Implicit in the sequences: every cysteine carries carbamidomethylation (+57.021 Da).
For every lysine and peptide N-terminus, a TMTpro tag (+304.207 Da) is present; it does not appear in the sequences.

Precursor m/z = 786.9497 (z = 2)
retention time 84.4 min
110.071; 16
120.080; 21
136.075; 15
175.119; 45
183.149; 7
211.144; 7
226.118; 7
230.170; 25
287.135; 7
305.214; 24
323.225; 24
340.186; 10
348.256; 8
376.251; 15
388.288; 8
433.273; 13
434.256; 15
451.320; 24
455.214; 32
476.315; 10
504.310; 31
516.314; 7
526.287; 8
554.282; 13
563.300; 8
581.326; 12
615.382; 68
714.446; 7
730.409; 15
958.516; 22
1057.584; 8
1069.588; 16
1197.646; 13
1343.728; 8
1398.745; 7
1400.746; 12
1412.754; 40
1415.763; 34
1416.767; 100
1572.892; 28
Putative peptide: AGAPLEDVVIER (very high, 99%)
Mods: only the fixed ones
Formula: C63[13C]7H118N16[15N]2O22
Monoisotopic mass: 1571.8844 Da
Error: +0.3 ppm
Intensity explained: 51%
Bond coverage: 8 of 11
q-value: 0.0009
Source protein: Peptidyl-prolyl cis-trans isomerase FKBP10 (Fkbp10, Q61576)
Residues: 36-47
Organism: Mus musculus
Termini: one end was not made by the enzyme
Residues whose order the peaks leave open: P4-L5, V9-E11
Assignments:
110.071; 16 "?"
120.080; 21 "?"
136.075; 15 "?"
175.119; 45 "y1"
183.149; 7 "?"
211.144; 7 "?"
226.118; 7 "int. GAP"
230.170; 25 "?"
287.135; 7 "y2-NH3"
305.214; 24 "whole tag"
323.225; 24 "?"
340.186; 10 "int. PLE"
348.256; 8 "a1"
376.251; 15 "b1"
388.288; 8 "?"
433.273; 13 "b2"
434.256; 15 "?"
451.320; 24 "?"
455.214; 32 "int. PLED"
476.315; 10 "a3"
504.310; 31 "b3"
516.314; 7 "y4"
526.287; 8 "y9-H2O++"
554.282; 13 "int. PLEDV"
563.300; 8 "?"
581.326; 12 "?"
615.382; 68 "y5"
714.446; 7 "b5"
730.409; 15 "y6"
958.516; 22 "b7"
1057.584; 8 "b8"
1069.588; 16 "y9"
1197.646; 13 "y11"
1343.728; 8 "?"
1398.745; 7 "?"
1400.746; 12 "?"
1412.754; 40 "?"
1415.763; 34 "?"
1416.767; 100 "?"
1572.892; 28 "p"

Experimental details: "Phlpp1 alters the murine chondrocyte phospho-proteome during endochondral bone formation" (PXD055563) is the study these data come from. Sample species: Mus musculus. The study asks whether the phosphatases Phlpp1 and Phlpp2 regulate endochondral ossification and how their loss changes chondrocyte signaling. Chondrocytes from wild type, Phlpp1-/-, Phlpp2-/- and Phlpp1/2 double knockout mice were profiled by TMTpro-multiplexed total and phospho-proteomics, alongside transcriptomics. Conditions of this sample: material: chondrocytes; extract: total protein (unenriched); fraction: 05. Proteolytic enzyme: trypsin. Instrument: Orbitrap Fusion Lumos.